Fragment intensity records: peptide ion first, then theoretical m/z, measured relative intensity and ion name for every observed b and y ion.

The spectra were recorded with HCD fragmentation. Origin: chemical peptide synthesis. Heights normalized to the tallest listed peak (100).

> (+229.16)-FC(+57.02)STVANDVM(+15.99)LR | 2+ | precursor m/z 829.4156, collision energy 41
> 175.119	100 <y1>
> 288.203	32 <y2>
> 377.239	57 <b1>
> 534.307	9 <y4>
> 537.269	36 <b2>
> 624.301	31 <b3>
> 725.349	69 <b4>
> 824.417	53 <b5>
> 895.455	33 <b6>
> 1009.497	11 <b7>
> 1124.524	44 <b8>
> 1223.593	5 <b9>

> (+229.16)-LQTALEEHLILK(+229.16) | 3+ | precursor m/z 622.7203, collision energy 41
> 343.254	16 <b1>
> 376.276	70 <y1>
> 426.797	3 <y5^2>
> 471.313	18 <b2>
> 489.360	95 <y2>
> 572.361	26 <b3>
> 576.317	40 <b8^2>
> 602.444	95 <y3>
> 632.859	5 <b9^2>
> 643.398	67 <b4>
> 715.528	48 <y4>
> 756.482	49 <b5>
> 852.587	7 <y5>
> 885.524	69 <b6>
> 981.629	2 <y6>
> 1014.567	100 <b7>
> 1110.672	2 <y7>
> 1151.626	3 <b8>

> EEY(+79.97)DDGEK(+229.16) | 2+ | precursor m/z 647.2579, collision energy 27
> 259.092	16 <b2>
> 376.276	100 <y1>
> 505.318	28 <y2>
> 518.215	23 <y6^2>
> 562.340	70 <y3>
> 677.367	33 <y4>
> 792.394	40 <y5>
> 1035.423	19 <y6>

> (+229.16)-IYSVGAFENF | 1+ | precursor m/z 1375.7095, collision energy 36
> 166.086	2 <y1>
> 280.129	2 <y2>
> 343.254	73 <b1>
> 506.318	67 <b2>
> 593.350	100 <b3>
> 692.418	25 <b4>
> 749.440	66 <b5>
> 820.477	33 <b6>
> 967.545	9 <b7>
> 1096.588	5 <b8>
> 1210.631	1 <b9>

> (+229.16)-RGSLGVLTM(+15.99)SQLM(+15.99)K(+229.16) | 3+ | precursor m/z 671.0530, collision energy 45
> 193.639	3 <b1^2>
> 222.150	1 <b2^2>
> 262.159	1 <y2^2>
> 265.666	6 <b3^2>
> 318.701	1 <y3^2>
> 322.208	4 <b4^2>
> 350.719	62 <b5^2>
> 376.276	100 <y1>
> 400.253	69 <b6^2>
> 443.293	15 <b2>
> 456.795	49 <b7^2>
> 507.319	32 <b8^2>
> 523.311	28 <y2>
> 530.325	7 <b3>
> 580.837	6 <b9^2>
> 624.353	3 <b10^2>
> 636.395	13 <y3>
> 643.409	9 <b4>
> 700.430	90 <b5>
> 764.454	3 <y4>
> 799.499	78 <b6>
> 851.486	4 <y5>
> 912.583	26 <b7>
> 1013.630	10 <b8>

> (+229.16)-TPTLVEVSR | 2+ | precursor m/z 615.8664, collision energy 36
> 175.119	28 <y1>
> 262.151	5 <y2>
> 331.218	53 <b1>
> 361.219	25 <y3>
> 450.761	1 <y8^2>
> 490.262	6 <y4>
> 529.318	12 <b3>
> 589.330	8 <y5>
> 642.402	40 <b4>
> 702.414	9 <y6>
> 741.471	22 <b5>
> 803.462	9 <y7>
> 870.513	40 <b6>
> 900.515	100 <y8>
> 969.582	6 <b7>
> 1056.614	9 <b8>

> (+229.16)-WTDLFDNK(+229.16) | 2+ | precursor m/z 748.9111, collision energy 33
> 376.276	19 <y1>
> 416.250	37 <b1>
> 490.319	100 <y2>
> 517.297	15 <b2>
> 605.346	17 <y3>
> 632.324	94 <b3>
> 745.408	26 <b4>
> 752.414	29 <y4>
> 865.498	61 <y5>
> 892.477	13 <b5>
> 980.525	17 <y6>
> 1007.504	69 <b6>
> 1081.573	43 <y7>
> 1121.547	8 <b7>